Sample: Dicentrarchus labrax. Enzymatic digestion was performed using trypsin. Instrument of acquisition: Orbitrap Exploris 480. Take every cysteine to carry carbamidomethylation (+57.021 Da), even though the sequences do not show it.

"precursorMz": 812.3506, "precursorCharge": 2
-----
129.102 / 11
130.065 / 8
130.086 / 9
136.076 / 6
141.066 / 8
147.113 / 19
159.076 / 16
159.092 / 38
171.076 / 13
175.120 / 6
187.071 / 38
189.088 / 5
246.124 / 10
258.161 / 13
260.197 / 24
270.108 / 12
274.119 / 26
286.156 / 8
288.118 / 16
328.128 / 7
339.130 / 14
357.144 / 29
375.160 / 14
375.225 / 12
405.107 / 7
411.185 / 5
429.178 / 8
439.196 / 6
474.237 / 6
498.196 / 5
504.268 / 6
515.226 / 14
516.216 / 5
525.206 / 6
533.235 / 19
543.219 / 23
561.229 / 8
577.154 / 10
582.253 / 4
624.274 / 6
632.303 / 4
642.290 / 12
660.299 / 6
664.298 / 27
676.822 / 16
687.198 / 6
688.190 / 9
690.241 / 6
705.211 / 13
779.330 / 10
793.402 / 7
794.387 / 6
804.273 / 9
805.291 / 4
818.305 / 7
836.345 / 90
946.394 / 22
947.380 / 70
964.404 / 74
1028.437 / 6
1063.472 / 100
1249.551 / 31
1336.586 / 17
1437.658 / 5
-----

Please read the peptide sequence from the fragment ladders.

For the precursor at m/z 812.3506 in charge state 2+, the neutral mass is 1622.687 Da.

With water plus a proton (19.018) as the starting point, the y ladder from the C-terminus reads:
y1 147.113: +128.095 = K
y2 260.197: +113.084 = L/I
y3 375.225: +115.028 = D
y4 504.268: +129.043 = E
y5 664.298: +160.030 = C(+57.02)
y6 779.330: +115.032 = D
y7 836.345: +57.015 = G
y8 964.404: +128.059 = Q
y9 1063.472: +99.068 = V
y10 1249.551: +186.079 = W
y11 1336.586: +87.035 = S
Last y ion to MH+: 287.11 = maybe T + W; order not shown

The b series is read from the N-terminus and starts from a proton (1.007):
b ion 187.071: +186.064 = maybe W, or A + D, or E + G; order not shown
b ion 288.118: +101.047 = T
b ion 561.229: +273.111 = maybe C(+57.02) + L/I, or S + W; order not shown
b ion 660.299: +99.070 = V

Reading, N- to C-terminus: [gap 186.064]TSWVQGDCEDLK (unresolved stretches are given as masses). Read L as L or I.

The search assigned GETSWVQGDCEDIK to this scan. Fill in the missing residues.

- GE: calculated 186.064, observed 186.064
Calculated mass 1622.688 Da; observed 1622.687 Da.

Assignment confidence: almost certain
Identified fragments:
m/z 129.102: y1-18
m/z 130.086: y1-17
m/z 147.113: y1
m/z 159.076: a2
m/z 159.092: immonium W
m/z 171.076: internal-TS-18
m/z 187.071: b2
m/z 189.088: internal-TS
m/z 246.124: internal-SW-28
m/z 258.161: internal-WV-28
m/z 260.197: y2
m/z 270.108: b3-18
m/z 274.119: internal-SW
m/z 286.156: internal-WV
m/z 288.118: b3
m/z 357.144: b4-18
m/z 375.225: y3
m/z 405.107: internal-DCE
m/z 474.237: internal-TSWV
m/z 504.268: y4
m/z 533.235: a5
m/z 543.219: b5-18
m/z 561.229: b5
m/z 632.303: a6
m/z 642.290: b6-18
m/z 660.299: b6
m/z 664.298: y5
m/z 779.330: y6
m/z 836.345: y7
m/z 946.394: y8-18
m/z 947.380: y8-17
m/z 964.404: y8
m/z 1063.472: y9
m/z 1249.551: y10
m/z 1336.586: y11